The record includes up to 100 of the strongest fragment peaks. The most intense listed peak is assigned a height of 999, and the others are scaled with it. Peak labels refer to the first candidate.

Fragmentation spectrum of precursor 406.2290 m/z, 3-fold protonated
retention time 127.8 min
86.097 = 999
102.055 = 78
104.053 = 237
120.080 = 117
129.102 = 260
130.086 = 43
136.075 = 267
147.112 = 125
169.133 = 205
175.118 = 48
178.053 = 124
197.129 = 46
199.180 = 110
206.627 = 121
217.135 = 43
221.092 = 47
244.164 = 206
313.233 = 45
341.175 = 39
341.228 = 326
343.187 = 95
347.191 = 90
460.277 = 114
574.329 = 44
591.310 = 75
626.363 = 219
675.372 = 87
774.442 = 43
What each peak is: y1+ +K 147.11 | y3+ +AE 347.19 | y4+ +L 460.28 | y5+ +M 591.31 | b3+ +RAL 341.23 | b6+ +LGD 626.36 | y1-H2O+ 129.10 | y1-NH3+ 130.09 | a3+ 313.23 | immonium L/I 86.10 | immonium E 102.06 | immonium M 104.05
Suggested sequence: RALLGDMLAEK
Confidence: 65%
Alternative assignments: RALLGDMIAEK (30%)
I/L variants: identical fragment masses.
Observed mass: 1215.665 Da

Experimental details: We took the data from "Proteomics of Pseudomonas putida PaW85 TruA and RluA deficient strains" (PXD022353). Sample: Pseudomonas putida KT2440. Conditions of this sample: strain: PaW85 (KT2440 isogenic); material: whole cells; genotype: wild type; medium: M9 glucose + casamino acids; time: mid-log phase. The proteins were cleaved with trypsin. Tandem mass spectra were obtained on LTQ Orbitrap XL.